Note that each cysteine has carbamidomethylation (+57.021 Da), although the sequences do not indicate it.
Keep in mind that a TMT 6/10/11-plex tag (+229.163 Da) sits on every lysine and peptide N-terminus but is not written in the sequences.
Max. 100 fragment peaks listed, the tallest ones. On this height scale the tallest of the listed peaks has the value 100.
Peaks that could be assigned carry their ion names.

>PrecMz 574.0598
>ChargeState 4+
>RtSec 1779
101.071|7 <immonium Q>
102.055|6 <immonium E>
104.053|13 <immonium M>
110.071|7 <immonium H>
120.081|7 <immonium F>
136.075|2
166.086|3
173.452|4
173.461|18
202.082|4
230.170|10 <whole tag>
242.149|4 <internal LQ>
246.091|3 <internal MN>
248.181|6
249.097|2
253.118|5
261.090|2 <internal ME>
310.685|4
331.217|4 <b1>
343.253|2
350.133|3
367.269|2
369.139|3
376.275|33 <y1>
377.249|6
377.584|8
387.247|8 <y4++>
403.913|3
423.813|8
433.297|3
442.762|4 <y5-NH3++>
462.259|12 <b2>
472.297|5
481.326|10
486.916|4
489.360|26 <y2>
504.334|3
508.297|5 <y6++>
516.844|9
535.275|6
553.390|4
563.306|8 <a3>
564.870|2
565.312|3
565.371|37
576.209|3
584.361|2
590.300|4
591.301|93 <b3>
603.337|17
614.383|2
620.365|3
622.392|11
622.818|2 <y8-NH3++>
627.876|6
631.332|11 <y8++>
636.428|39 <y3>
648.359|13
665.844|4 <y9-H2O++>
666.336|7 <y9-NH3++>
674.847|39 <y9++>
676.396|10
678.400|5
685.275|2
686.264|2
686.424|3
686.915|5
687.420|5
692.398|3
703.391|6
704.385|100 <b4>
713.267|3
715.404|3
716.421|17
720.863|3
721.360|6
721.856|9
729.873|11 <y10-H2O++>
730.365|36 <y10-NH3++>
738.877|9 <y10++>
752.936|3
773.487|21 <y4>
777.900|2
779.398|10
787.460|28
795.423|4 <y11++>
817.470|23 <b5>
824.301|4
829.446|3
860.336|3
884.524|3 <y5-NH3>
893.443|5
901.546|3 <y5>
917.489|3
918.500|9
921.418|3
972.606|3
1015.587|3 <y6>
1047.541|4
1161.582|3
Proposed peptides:
  TMELLQSDMNQHFLK: 99%
Mods: only the fixed ones
Monoisotopic mass: 2292.2012 Da
Precursor error: +3.9 ppm
Bonds covered: 13 of 14
Organism: Homo sapiens
Residues whose order the peaks leave open: D8-M9
Likely interfering peptide: LEMIAMENPADLKK, charge 4, m/z 573.34; its peaks: b2 472.297, b3 603.337, b4 716.421, b5 787.460, b6 918.500, b7 1047.541, b8 1161.582

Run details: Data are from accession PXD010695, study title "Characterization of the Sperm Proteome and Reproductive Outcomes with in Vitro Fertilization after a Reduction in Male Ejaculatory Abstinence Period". The material is from Homo sapiens. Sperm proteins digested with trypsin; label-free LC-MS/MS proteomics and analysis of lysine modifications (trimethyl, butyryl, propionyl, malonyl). Conditions of this sample: material: sperm from semen; clinical group: normal. Digestion enzyme: trypsin. MS instrument: Orbitrap Fusion | fragmentation: HCD.